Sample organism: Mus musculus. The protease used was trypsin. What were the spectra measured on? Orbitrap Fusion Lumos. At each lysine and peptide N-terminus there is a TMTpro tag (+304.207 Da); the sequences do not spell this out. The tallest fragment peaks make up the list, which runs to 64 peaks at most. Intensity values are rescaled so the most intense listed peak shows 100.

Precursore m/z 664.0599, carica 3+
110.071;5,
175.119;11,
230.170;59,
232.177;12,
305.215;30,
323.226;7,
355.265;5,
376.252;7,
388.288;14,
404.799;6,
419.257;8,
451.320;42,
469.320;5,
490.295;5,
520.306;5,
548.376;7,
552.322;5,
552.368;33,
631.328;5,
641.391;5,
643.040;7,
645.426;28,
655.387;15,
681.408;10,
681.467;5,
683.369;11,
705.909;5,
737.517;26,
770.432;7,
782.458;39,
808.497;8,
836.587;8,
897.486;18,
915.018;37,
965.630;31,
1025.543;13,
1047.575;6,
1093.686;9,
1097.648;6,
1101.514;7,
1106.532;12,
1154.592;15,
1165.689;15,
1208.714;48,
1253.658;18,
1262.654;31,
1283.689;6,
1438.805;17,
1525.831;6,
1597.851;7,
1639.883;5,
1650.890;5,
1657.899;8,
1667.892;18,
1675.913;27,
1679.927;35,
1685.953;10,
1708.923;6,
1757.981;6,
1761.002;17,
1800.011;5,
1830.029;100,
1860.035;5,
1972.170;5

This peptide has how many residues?
Its length is 9 residues.

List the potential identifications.
KVEQDTETK (confidence 0.99)

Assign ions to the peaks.
cleaved tag (305.215), y1 (451.320), y2 (552.368), b6 2+ (655.387), y3 (681.408), b1 (737.517), b8 2+ (770.432), y4 (782.458), b2 (836.587), y5 (897.486), b3 (965.630), y6 (1025.543), b4 (1093.686), y7 (1154.592), b5 (1208.714), y8 (1253.658), b7 (1438.805)

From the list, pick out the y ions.
y1, y2, y3, y4, y5, y6, y7 and y8.

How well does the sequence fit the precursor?
m/z calculated: 664.0594. Resulting error: +0.7 ppm.

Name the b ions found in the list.
b1, b2, b3, b4, b5, b6, b7 and b8.

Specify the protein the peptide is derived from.
Insulin-like growth factor 2 mRNA-binding protein 1 (Igf2bp1, O88477), residues 301 to 309.